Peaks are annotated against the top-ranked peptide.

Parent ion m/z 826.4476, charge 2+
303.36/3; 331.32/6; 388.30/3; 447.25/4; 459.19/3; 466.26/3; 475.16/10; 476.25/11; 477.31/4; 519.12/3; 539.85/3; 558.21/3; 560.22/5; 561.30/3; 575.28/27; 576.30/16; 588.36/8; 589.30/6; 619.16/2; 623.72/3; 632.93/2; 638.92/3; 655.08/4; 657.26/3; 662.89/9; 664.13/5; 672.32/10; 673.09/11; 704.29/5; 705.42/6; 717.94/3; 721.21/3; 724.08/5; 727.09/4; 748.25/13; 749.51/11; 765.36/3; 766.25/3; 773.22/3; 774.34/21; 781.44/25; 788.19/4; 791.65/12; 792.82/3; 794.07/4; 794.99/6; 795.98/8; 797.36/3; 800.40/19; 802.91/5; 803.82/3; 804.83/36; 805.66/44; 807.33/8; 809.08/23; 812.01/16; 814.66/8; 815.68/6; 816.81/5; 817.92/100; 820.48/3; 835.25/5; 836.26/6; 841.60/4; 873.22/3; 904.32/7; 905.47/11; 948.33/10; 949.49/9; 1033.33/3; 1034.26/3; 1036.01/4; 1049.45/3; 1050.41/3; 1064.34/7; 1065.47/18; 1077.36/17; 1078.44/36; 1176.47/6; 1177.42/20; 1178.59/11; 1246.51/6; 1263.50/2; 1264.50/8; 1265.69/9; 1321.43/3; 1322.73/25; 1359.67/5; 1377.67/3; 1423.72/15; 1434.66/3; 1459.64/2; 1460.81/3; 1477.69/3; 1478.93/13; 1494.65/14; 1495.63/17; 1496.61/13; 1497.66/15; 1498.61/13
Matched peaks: b2 (388.30), a3 (447.25), y4-17 (459.19), b3 (475.16), y4 (476.25), y4 13C (477.31), y5-17 (558.21), a4 (560.22), y5 (575.28), b4 (588.36), y6 (704.29), b5 (748.25), y7-17 (800.40), a6 (807.33), b6 (835.25), y8 (904.32), b7 (948.33), a8 (1049.45), y9 (1064.34), b8 (1077.36), b9 (1176.47), y10 (1177.42), y10 13C (1178.59), b10 (1263.50), y11 (1264.50), y12 (1321.43), b12-18 (1459.64), b12 (1477.69)
Possible sequences:
- (tmt)-TGSLC(cam)SLEVSITR [secure]
PTMs: a TMT 6/10/11-plex tag on the N-terminus and carbamidomethylation on C5 | Chemical formula: C66[13C]4H123N18[15N]O24S | Monoisotopic mass: 1650.8814 Da | Share of listed intensity explained: 24% | Precursor neutral mass: 1650.881 Da | Order not shown by the fragments: I11-T12

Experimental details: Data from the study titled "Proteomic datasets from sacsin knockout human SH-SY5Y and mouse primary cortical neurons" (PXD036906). Species sampled: Mus musculus. Enzymatic digestion was performed using trypsin. Note that fragmentation was by CID. Fragment masses are of low resolution, good to about 0.5 m/z.